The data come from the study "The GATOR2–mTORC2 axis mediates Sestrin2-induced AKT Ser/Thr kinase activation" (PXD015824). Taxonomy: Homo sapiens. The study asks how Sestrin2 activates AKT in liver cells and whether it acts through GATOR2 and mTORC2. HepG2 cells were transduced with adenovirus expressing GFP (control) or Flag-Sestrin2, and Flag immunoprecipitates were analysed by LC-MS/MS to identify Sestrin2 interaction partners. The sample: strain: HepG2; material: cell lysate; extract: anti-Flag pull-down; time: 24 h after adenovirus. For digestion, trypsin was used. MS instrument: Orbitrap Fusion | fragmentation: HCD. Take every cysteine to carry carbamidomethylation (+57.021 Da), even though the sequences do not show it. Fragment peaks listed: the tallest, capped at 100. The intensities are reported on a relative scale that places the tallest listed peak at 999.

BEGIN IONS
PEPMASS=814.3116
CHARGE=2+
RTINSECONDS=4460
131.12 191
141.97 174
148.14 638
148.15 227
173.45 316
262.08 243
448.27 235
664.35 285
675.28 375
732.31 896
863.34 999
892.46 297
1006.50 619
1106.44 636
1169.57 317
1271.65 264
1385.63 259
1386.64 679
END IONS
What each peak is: y5 (675.28); y6 (732.31); y7 (863.34); y9 (1106.44); b2 (262.08)
Assignment: TCMEGWMGPECNR
Conf.: 90%
Modified residues: only the fixed ones
Chemical formula: C64H98N20O22S4
Explained intensity: 41%
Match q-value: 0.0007
Taxon: Homo sapiens
Order not fixed by the main ion series: T1-C2, M3-E4, G5-W6, P9-R13
Further peaks fit a co-eluting peptide: LQDTYNLDTDTISK/2 at m/z 813.89, with y4 (448.27); y6 (664.35); y8 (892.46); y9 (1006.50); y12 (1385.63)